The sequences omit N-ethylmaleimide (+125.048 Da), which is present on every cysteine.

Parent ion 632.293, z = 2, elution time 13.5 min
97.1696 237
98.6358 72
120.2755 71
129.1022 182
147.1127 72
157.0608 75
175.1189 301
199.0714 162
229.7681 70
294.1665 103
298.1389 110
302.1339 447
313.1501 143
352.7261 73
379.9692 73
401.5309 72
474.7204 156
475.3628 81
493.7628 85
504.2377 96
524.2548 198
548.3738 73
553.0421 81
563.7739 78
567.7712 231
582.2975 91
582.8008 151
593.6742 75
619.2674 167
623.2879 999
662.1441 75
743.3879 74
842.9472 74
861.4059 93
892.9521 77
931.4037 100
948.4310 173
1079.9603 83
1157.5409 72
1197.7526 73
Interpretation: ESVSNKDEAER
ID confidence: firm
PTMs: none; Elemental formula: C49H82N16O23; Theoretical neutral mass: 1262.5739 Da; Explained intensity: 49%; Bonds covered: 7 of 10; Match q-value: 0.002; From protein: Short stop, isoform H (shot, A1Z9J3); Location: 5714-5724; Protein's organism: Drosophila melanogaster; Neutral mass: 1262.571 Da; Order not fixed by the main ion series: N5-K6, E8-E10
Peaks accounted for:
y1: 175.12
b2-H2O: 199.07
b3-H2O: 298.14
y8^2: 474.72
y4: 504.24
y9^2: 524.25
y10^2: 567.77
y5: 619.27
prec-H2O^2: 623.29
y7: 861.41
y8-NH3: 931.40
y8: 948.43

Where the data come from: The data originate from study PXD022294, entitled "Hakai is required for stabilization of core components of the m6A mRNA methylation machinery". The sample derives from Drosophila melanogaster. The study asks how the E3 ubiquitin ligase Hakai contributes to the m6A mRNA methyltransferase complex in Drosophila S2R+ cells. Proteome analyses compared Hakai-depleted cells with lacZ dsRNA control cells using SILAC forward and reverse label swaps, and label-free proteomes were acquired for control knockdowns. Experimental condition: strain: S2R+; material: cells; genotype: control knockdown (lacZ dsRNA). For digestion, trypsin was used. Precursors were fragmented using HCD; instrument: Q Exactive Plus.